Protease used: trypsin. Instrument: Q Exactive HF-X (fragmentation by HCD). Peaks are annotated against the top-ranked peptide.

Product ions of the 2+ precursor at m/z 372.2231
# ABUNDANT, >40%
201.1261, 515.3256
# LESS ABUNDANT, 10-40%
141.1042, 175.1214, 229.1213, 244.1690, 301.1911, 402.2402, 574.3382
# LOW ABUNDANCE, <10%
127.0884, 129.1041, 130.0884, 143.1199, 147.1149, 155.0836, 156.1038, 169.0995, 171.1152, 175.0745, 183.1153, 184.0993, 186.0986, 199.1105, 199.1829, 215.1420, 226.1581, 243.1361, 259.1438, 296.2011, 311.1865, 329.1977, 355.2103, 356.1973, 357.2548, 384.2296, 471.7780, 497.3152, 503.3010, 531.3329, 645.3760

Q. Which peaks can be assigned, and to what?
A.
127.0884: internal GP-CO
129.1041: y1-H2O
130.0884: y1-NH3
147.1149: y1
155.0836: internal GP
201.1261: a2
215.1420: internal IT
226.1581: y2-H2O
229.1213: b2
244.1690: y2
301.1911: y3
384.2296: y4-H2O
402.2402: y4
497.3152: y5-H2O
515.3256: y5

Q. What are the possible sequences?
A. DLITGPK
Reliability: almost certain

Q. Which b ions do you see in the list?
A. b2.

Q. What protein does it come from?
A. Transcriptional regulator (CKN69_06505, A0A2R8A2V3, Carnobacterium divergens), residues 30 to 36.

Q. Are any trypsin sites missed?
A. No.